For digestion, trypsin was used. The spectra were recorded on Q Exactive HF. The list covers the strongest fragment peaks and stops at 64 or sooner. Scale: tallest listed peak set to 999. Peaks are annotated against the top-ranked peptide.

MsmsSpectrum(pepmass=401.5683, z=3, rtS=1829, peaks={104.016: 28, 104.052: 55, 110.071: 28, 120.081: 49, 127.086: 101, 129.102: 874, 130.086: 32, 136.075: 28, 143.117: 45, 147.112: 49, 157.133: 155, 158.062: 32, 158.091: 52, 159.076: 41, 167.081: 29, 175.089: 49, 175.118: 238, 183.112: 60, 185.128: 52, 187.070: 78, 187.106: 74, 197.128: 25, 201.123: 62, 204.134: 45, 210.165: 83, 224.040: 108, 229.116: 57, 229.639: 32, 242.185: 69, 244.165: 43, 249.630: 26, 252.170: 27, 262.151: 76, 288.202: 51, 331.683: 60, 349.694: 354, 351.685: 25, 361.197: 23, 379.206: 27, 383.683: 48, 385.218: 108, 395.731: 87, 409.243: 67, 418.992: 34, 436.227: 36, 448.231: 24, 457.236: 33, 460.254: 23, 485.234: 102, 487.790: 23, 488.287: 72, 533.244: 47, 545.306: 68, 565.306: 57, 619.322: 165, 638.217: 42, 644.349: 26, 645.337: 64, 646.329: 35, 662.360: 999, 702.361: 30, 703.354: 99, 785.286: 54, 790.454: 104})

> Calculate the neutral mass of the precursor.
In daltons, 1201.683, from (m/z − 1.00728) × 3.

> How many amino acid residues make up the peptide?
It has 11 residues.

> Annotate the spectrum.
ion	m/z
y1 +R	175.118
y2 +I	288.202
y5 +YGG	565.306
y6 +P	662.360
y6^2	331.683
y7 +K	790.454
y7^2	395.731
y9^2 +AL	487.790
y10^2 +D	545.306
b2 +ID	229.116
y1-17	158.091
y4-17	385.218
y6-17	645.337
a2	201.123
immonium Y	136.075

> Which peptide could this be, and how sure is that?
  IDALKPYGGIR, probability 99%

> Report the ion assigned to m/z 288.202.
Ion: y2. m/z: 288.202. Corresponds to the last 2 residues (IR), charge 1+.

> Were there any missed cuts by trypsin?
None present.

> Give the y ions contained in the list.
y1, y2, y5, y6, y7, y9 and y10.